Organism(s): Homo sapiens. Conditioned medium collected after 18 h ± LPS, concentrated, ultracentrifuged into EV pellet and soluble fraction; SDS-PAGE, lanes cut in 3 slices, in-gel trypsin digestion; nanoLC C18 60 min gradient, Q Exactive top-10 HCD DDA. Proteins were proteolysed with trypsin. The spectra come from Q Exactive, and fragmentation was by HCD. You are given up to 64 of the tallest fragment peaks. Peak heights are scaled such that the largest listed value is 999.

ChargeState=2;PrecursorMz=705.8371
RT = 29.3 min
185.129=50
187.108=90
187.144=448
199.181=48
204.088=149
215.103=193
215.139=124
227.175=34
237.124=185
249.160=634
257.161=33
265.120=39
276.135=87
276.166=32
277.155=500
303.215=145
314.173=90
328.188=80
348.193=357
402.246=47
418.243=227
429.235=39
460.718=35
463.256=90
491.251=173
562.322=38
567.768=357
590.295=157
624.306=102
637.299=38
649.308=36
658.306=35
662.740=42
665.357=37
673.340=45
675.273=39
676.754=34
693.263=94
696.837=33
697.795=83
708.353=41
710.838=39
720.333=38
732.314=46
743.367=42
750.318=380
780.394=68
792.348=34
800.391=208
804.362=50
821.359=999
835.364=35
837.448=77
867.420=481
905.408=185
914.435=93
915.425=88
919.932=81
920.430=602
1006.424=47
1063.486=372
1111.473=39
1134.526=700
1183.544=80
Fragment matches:
  303.215 y2
  418.243 y3
  590.295 y5
  750.318 y6
  821.359 y7
  920.430 y8
  460.718 y8^2
  1063.486 y9
  1134.526 y10
  567.768 y10^2
  624.306 y11^2
  277.155 b2
  348.193 b3
  491.251 b4
  732.314 y6-H2O
  249.160 a2
  463.256 a4
  696.837 precursor-H2O^2
  185.129 internal-LA
  187.108 internal-AE(+14.02)-CO
  215.103 internal-AE(+14.02)
  314.173 internal-AE(+14.02)V
  328.188 internal-LAE(+14.02)
Assignment: YLAE(+14.02)VAC(+57.02)GDDRK (confidence 0.90)
Mods: methylation on E4 and carbamidomethylation on C7 | Elemental formula: C59H95N17O21S | Share of listed intensity explained: 65% | Stretches of unproven order: G8-D9, R11-K12